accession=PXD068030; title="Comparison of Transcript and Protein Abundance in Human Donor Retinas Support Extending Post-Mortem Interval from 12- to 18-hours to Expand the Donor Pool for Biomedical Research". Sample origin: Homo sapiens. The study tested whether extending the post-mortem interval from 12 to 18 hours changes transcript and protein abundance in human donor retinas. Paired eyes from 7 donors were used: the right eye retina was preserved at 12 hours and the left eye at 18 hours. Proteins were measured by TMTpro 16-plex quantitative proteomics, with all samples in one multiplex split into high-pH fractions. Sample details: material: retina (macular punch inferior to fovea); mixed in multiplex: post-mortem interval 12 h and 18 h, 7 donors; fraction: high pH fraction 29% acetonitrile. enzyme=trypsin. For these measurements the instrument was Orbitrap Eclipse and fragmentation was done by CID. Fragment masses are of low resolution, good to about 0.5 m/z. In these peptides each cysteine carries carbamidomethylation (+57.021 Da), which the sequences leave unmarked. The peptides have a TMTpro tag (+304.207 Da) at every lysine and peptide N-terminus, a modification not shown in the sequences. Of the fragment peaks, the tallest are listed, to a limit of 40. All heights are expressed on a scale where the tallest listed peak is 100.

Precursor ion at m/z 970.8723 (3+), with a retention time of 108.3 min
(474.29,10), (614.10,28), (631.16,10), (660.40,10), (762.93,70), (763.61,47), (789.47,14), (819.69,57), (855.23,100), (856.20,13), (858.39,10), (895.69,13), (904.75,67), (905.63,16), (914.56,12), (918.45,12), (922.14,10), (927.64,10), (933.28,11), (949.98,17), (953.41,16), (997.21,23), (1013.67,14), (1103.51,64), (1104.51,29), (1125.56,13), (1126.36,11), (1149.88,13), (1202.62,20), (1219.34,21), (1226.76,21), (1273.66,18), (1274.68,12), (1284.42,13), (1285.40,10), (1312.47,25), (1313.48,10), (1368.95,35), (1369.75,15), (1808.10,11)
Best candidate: ITPVQAVNVGQLLAVNAEEDAWLR (0.90)
Mods: only the fixed ones; Monoisotopic mass: 2909.5935 Da; Explained intensity: 76%; Bond coverage: 13 of 23; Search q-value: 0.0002; Protein match: Tudor domain-containing protein 7 (TDRD7, Q8NHU6); Species: Homo sapiens; Order taken from the database: I1-A6, N8-V9, G10-L12, N16-A17, D20-A21
Peak identities:
| m/z | ion |
|---|---|
| 855.23 | b14++ |
| 762.93 | b12++ |
| 904.75 | b15++ |
| 1103.51 | y9 |
| 819.69 | b13++ |
| 1368.95 | b23++ |
| 1104.51 | y9 13C |
| 614.10 | b9++ |
| 1312.47 | b22++ |
| 997.21 | b17++ |
| 1226.76 | b9 |
| 1219.34 | b21++ |
| 1202.62 | y10 |
| 1273.66 | y11 |
| 949.98 | y17++ |
| 789.47 | y6 |
| 1013.67 | b7 |
| 895.69 | b15-H2O++ |
| 1274.68 | y11 13C |
| 914.56 | b6 |
| 918.45 | y7 |
| 1808.10 | b15 |
| 474.29 | y3 |
| 660.40 | y5 |